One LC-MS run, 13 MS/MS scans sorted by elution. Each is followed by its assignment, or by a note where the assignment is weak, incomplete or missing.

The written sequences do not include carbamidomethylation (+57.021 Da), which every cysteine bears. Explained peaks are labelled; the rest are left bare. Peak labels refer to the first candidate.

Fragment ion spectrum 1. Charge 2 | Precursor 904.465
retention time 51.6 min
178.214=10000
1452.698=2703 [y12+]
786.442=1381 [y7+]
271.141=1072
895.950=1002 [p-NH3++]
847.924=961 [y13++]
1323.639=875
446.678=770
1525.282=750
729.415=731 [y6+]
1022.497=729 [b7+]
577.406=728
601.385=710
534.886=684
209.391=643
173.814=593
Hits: {"LK(+114.04)EENFFGPKEEVK": "90%"}

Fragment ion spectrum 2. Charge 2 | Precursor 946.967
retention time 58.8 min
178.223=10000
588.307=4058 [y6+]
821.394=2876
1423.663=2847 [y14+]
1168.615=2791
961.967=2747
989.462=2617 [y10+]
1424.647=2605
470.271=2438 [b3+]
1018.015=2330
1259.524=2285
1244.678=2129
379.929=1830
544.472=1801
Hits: {"NIK(+114.04)GFMVQTGDPTGTGR": "60%", "something else": "40%"}

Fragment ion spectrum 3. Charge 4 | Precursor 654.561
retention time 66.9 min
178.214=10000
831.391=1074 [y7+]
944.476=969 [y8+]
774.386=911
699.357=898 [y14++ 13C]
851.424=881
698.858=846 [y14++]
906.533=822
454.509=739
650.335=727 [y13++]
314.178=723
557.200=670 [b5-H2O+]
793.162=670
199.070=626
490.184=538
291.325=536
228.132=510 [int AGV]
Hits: {"EDSGWELK(+114.04)CPGAAGVLGPHTEYK": "60%", "something else": "40%"}

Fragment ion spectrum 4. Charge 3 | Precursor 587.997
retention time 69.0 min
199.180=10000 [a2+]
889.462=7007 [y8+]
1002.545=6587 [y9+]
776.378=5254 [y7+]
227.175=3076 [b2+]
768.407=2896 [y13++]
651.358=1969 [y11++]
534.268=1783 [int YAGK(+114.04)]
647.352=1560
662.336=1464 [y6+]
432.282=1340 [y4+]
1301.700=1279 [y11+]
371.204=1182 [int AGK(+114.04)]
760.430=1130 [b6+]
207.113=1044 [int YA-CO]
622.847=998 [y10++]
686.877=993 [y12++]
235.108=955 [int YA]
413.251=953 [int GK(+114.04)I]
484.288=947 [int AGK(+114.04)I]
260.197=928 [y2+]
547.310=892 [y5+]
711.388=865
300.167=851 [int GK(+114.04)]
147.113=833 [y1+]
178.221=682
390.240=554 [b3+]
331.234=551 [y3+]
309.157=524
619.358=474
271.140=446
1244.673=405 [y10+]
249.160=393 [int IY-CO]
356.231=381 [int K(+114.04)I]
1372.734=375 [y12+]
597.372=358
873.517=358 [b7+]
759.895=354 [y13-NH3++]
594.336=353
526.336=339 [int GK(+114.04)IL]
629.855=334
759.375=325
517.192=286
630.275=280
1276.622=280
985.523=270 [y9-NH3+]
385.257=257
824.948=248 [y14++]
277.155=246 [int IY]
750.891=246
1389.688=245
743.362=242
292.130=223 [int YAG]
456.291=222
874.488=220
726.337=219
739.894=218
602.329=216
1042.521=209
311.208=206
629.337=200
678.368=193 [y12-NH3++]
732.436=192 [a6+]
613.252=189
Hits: {"LIYAGK(+114.04)ILNDDTALK": "99%"}

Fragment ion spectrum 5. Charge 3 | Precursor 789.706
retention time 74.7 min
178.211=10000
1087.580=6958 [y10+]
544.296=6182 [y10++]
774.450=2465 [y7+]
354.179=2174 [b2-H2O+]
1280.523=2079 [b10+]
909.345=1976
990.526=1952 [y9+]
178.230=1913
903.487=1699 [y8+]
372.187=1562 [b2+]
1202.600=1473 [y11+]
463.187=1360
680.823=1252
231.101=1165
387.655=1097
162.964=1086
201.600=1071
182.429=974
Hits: {"EK(+114.04)PSYDTETDPSEGLMNVLK": "90%"}

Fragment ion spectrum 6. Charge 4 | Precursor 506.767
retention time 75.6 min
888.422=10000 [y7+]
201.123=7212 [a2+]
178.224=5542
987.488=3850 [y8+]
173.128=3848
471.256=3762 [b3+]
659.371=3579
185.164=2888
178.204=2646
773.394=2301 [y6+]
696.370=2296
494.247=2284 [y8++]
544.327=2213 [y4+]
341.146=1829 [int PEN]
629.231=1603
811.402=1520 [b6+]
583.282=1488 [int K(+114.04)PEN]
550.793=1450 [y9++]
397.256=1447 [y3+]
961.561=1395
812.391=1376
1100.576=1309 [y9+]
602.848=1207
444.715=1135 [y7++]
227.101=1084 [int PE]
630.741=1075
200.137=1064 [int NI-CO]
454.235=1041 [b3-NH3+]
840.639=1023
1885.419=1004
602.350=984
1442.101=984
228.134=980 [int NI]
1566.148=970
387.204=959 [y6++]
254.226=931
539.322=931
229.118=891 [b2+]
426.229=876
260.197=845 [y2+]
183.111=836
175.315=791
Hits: {"DLK(+114.04)PENILVDNDFHIK": "99%"}

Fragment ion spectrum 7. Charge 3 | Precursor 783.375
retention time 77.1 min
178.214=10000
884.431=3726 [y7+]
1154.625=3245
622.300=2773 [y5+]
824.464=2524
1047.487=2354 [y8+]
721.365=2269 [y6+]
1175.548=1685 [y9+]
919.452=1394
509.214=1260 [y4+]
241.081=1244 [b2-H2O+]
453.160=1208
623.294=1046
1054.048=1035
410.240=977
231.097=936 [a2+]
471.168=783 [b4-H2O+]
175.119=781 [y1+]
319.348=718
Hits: {"EEETLDTIK(+114.04)QYYVLCSSR": "90%"}

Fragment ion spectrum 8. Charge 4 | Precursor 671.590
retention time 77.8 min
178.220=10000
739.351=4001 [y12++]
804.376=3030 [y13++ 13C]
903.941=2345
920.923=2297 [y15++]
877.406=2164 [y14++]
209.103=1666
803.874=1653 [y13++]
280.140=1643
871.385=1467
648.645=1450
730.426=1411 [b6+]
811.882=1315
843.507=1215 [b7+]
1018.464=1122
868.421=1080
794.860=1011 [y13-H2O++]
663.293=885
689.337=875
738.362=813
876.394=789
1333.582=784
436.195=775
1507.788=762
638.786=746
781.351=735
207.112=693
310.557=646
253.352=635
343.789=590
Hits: {"K(+114.04)LFIGGLSFETTDDSLREHFEK": "90%"}

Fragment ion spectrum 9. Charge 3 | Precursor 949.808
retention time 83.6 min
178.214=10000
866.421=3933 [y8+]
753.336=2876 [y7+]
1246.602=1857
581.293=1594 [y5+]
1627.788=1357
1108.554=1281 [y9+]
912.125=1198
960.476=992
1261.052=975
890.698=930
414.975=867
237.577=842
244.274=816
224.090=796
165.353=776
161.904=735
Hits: {"DLKPSNLLVNENCELK(+114.04)IGDFGMAR": "60%", "something else": "40%"}

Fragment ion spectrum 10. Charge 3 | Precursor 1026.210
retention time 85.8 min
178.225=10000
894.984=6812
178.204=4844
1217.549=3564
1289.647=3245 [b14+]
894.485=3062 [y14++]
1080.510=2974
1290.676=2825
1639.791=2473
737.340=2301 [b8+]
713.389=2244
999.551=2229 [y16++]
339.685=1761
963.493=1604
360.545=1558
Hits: {"MHGGGPTVTAGLPLPK(+114.04)AYIQENLELVEK": "45%", "MHGGGPTVTAGLPLPKAYIQENLELVEK(+114.04)": "15%", "something else": "40%"}

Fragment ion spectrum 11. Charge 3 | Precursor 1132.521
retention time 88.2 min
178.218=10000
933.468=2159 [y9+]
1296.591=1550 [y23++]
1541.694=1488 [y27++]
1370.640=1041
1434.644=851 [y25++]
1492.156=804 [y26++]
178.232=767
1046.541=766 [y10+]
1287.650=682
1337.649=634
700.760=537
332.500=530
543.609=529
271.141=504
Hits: {"AK(+114.04)VDEFPLCGHMVSDEYEQLSSEALEAAR": "60%", "something else": "40%"}

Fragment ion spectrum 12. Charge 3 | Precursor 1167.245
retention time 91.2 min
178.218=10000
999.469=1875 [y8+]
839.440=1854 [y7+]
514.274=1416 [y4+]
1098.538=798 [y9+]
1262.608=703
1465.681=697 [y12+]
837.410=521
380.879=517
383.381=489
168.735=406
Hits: {"LSSIK(+114.04)SQTIYEIIDNSQGFYVCPVEPQNR": "60%", "something else": "40%"}

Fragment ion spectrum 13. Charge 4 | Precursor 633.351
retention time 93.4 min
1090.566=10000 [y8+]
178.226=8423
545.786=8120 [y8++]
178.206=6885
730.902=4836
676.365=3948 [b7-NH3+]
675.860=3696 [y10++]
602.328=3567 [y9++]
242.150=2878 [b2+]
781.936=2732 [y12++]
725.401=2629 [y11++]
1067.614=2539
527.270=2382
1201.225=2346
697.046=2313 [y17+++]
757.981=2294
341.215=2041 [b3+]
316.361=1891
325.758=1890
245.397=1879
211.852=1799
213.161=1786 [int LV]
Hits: {"IQVTPPGFQLVFLPFADDK(+114.04)RK": "75%", "IQVTPPGFQLVFLPFADDKRK(+114.04)": "15%"}

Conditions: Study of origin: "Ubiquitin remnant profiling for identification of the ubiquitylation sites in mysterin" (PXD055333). This one is from Homo sapiens. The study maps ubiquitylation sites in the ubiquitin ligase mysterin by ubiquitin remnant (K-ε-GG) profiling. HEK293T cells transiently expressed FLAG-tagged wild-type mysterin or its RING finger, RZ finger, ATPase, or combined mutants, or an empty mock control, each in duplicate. HEK293T lysates trypsin-digested; K-ε-GG ubiquitin remnant peptides enriched (PTMScan kit); EASY-nLC 1200 C18 120-min gradient; Orbitrap Fusion Lumos DDA, HCD 30%. Enzyme used for proteolysis: trypsin. Note that the data were acquired on Orbitrap Fusion Lumos with HCD fragmentation.